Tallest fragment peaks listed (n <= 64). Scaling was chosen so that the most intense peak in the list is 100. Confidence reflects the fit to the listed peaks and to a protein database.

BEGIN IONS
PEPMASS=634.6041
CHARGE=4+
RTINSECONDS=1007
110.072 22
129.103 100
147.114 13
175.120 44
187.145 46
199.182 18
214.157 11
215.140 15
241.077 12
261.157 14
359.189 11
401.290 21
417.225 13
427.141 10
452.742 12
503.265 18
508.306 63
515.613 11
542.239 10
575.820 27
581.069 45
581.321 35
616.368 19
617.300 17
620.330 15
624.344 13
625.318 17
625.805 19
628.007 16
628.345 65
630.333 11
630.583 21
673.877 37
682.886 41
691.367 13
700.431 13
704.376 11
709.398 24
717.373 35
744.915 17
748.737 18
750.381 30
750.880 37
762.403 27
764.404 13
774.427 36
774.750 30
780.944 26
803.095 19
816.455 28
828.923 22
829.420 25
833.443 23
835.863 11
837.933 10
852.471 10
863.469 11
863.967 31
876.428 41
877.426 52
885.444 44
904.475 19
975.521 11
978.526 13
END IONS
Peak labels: y1 +K (147.11), y6 (691.37), y7 +A (762.40), y8 +A (833.44), y8^2 (417.23), y9 +A (904.48), y9^2 (452.74), y10 +A (975.52), y21^3 (704.38), y23^3 +PL (774.43), y23^4 (581.07), b2 +TL (215.14), b13^2 (682.89), b15^2 +PV (780.94), b16^2 +A (816.46), y1-H2O (129.10), b13-H2O^2 (673.88), b20-H2O^2 (978.53), a2 (187.15), y23^4 M+1 (581.32)
First choice: TLPLKEAPRAESAPVAAAAEAKTDK 90%
PTMs: none
Molecular formula: C110H187N31O37
Monoisotopic mass: 2534.3704 Da
Mass error: +6.6 ppm
Matched intensity: 36%
Cleavages seen: 9 of 24
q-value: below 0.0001
Neutral mass: 2534.387 Da

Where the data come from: Species listed for the study: Nitratidesulfovibrio vulgaris str. Hildenborough and Methanococcus maripaludis S2. Sample conditions: material: whole cells; medium: CCMA medium, anaerobic, 37 °C; time: stationary phase. The proteins had been digested by trypsin. Note that the data were acquired on Orbitrap Exploris 480 with HCD fragmentation.